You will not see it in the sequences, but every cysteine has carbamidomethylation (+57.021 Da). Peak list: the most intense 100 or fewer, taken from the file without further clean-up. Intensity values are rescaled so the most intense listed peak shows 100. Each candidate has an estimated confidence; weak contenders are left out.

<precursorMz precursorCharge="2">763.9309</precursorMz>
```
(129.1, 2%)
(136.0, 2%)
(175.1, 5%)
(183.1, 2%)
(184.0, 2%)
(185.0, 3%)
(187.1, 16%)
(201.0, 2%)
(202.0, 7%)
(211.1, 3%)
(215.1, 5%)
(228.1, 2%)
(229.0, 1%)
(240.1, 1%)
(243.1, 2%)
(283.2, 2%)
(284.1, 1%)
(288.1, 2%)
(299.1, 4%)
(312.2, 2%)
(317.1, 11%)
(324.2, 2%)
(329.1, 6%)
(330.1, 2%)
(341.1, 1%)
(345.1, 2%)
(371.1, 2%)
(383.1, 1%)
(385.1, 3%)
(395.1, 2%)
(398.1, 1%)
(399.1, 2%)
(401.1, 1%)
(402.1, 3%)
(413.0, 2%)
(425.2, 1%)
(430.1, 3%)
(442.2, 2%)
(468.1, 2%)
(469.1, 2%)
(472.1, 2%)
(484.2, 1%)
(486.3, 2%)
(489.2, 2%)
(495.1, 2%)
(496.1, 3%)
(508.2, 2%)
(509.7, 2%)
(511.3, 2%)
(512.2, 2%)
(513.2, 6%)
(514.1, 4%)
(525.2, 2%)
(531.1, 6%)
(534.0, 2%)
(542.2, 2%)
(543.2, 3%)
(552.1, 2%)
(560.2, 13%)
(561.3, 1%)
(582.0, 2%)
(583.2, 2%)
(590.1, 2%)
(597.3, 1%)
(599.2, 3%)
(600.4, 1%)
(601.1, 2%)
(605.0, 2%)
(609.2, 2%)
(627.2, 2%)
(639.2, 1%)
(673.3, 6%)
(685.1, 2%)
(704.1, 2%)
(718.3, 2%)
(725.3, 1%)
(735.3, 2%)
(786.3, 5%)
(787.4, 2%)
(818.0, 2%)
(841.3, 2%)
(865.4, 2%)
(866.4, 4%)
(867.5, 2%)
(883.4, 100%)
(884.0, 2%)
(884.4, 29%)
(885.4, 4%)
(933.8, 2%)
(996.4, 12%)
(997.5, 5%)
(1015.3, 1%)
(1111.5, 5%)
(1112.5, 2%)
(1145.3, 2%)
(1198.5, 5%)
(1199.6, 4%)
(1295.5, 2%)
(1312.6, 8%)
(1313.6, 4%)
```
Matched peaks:
y1+ +R 175.1
y4+ +GGL 402.1
y5+ +S 489.2
y6+ +A 560.2
y7+ +I 673.3
y8+ +L 786.3
y9+ +P 883.4
y10+ +I 996.4
y11+ +D 1111.5
y12+ +S 1198.5
y13+ +N 1312.6
b2+ +TL 215.1
b3+ +N 329.1
b5+ +SD 531.1
y4-NH3+ 385.1
y6-NH3+ 543.2
y9-NH3+ 866.4
b5-H2O+ 513.2
a2+ 187.1
y6+ M+1 561.3
y8+ M+1 787.4
y9-NH3+ M+1 867.5
y10+ M+1 997.5
y11+ M+1 1112.5
y12+ M+1 1199.6
y13+ M+1 1313.6
Assignment: TLNSDIPLIASGGLR 99%
Modified residues: none
Elemental formula: C66H115N19O22
Calculated monoisotopic mass: 1525.8464 Da
Error: +0.6 ppm
Explained intensity: 56%
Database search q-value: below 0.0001
Source protein: Isopentenyl-diphosphate delta-isomerase (fni, Q115F6)
Residues: 262-276
Observed mass: 1525.847 Da

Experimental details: This one is from Trichodesmium erythraeum IMS101. Sample details: strain: IMS101. Digested with trypsin. Which instrument? Orbitrap Fusion. Fragment tolerance: 0.5 m/z.